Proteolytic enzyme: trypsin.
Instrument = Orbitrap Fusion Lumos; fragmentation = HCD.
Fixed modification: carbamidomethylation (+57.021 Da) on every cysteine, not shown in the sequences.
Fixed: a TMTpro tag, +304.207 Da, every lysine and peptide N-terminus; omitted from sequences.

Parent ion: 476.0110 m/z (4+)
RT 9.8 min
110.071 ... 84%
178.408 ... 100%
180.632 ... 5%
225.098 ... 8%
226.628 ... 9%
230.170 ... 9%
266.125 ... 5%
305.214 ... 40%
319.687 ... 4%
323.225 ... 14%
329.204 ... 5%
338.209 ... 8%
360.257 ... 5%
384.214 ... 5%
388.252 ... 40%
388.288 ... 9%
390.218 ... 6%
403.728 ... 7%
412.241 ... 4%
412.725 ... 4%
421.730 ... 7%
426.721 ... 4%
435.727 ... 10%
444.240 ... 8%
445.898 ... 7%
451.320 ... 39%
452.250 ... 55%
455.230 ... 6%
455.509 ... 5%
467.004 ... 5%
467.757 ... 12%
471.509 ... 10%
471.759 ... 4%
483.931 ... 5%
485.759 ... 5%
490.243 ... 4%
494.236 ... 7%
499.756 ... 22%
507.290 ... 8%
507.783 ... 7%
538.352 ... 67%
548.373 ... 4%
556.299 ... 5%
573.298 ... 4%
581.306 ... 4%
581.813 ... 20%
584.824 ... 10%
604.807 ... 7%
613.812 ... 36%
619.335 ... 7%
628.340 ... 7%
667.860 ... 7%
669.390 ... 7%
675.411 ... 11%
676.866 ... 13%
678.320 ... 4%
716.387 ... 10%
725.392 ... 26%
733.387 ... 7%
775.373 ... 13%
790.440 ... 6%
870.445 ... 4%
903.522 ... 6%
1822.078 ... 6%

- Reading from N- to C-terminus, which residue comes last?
  Lysine [K].

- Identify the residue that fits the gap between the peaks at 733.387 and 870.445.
  With a residue mass of 137.059, histidine (H) matches the gap of 137.058.

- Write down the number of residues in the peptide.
  11 amino acid residues.

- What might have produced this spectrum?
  {"M[+15.9949]PPSHQLDHSK": "very strong, 99%"}

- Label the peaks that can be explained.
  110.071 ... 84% imm H
178.408 ... 100% unassigned
180.632 ... 5% unassigned
225.098 ... 8% int SH
226.628 ... 9% unassigned
230.170 ... 9% unassigned
266.125 ... 5% int HQ
305.214 ... 40% tag ion
319.687 ... 4% unassigned
323.225 ... 14% unassigned
329.204 ... 5% y3-H2O++
338.209 ... 8% y3++
360.257 ... 5% unassigned
384.214 ... 5% unassigned
388.252 ... 40% unassigned
388.288 ... 9% unassigned
390.218 ... 6% y7+++
403.728 ... 7% unassigned
412.241 ... 4% unassigned
412.725 ... 4% unassigned
421.730 ... 7% unassigned
426.721 ... 4% b5-H2O++
435.727 ... 10% b5++
444.240 ... 8% unassigned
445.898 ... 7% unassigned
451.320 ... 39% y1
452.250 ... 55% b1
455.230 ... 6% b9+++
455.509 ... 5% unassigned
467.004 ... 5% unassigned
467.757 ... 12% unassigned
471.509 ... 10% parent-H2O++++
471.759 ... 4% parent-NH3++++
483.931 ... 5% y10+++
485.759 ... 5% unassigned
490.243 ... 4% unassigned
494.236 ... 7% int HQLD
499.756 ... 22% b6++
507.290 ... 8% y6-H2O++
507.783 ... 7% y6-NH3++
538.352 ... 67% y2
548.373 ... 4% unassigned
556.299 ... 5% b7++
573.298 ... 4% unassigned
581.306 ... 4% unassigned
581.813 ... 20% unassigned
584.824 ... 10% y7++
604.807 ... 7% b8-H2O++
613.812 ... 36% b8++
619.335 ... 7% y8-H2O++
628.340 ... 7% y8++
667.860 ... 7% y9-H2O++
669.390 ... 7% b4-CH4SO
675.411 ... 11% y3
676.866 ... 13% y9++
678.320 ... 4% int PSHQLD
716.387 ... 10% y10-H2O++
725.392 ... 26% y10++
733.387 ... 7% b4
775.373 ... 13% unassigned
790.440 ... 6% y4
870.445 ... 4% b5
903.522 ... 6% y5
1822.078 ... 6% unassigned

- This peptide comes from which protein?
  Rho GTPase-activating protein 1 (ARHGAP1, Q07960), residues 93 to 103.